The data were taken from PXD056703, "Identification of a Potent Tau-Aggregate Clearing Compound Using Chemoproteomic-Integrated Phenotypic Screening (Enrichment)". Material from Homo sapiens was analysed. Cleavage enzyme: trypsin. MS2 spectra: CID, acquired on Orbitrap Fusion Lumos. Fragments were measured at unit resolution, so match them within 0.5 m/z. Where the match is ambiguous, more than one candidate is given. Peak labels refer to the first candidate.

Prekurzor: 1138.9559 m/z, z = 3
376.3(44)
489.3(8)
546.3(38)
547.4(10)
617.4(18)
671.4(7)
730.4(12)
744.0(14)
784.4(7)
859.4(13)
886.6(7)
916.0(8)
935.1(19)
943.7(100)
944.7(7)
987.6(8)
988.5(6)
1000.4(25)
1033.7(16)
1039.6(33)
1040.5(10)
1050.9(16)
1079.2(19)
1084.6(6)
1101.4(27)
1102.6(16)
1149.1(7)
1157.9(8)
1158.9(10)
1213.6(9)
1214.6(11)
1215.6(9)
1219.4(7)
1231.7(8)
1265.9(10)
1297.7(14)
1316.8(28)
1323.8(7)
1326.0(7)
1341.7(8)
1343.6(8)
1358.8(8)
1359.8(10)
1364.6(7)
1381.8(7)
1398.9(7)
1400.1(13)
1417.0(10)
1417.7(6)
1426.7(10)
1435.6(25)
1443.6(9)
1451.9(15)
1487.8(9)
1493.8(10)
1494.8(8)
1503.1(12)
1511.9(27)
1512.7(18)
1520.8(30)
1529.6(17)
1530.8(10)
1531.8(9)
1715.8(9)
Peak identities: 376.3 (y1 +K(tmt)) | 489.3 (y2 +L) | 546.3 (y3 +G) | 617.4 (y4 +A) | 730.4 (y5 +L) | 859.4 (y6 +E) | 987.6 (y7 +Q) | 1358.8 (y10 +QQD) | 744.0 (y11^2 +Q) | 886.6 (y14^2 +ATI) | 943.7 (y15^2 +N) | 1000.4 (y16^2 +L) | 1050.9 (y17^2 +T) | 1157.9 (y19^2 +LT) | 1265.9 (y21^2 +SE) | 1451.9 (y25^2) | 671.4 (b7) | 784.4 (b8 +L) | 1529.6 (b15) | 1343.6 (b25^2) | 1400.1 (b26^2 +L) | 1435.6 (b27^2 +A) | 1520.8 (b29^2 +GL) | 1341.7 (y10-NH3) | 1297.7 (b13-H2O) | 1101.4 (b11 or y18^2) | 1214.6 (b12 or b23^2) | 547.4 (y3 isotope) | 988.5 (y7 isotope) | 1530.8 (b15 isotope)
Sequences that fit:
1) LTAQVASLTSELTTLNATIQQQDQELAGLK(tmt): 99%
Formula: C144[13C]4H253N38[15N]O52 | Explained intensity: 57% | Cleavages seen: 18 of 29 | Organism: Homo sapiens | Order not shown by the fragments: L1-V5, A6-S7, S10-E11, L12-T13, A17-I19, Q21-D23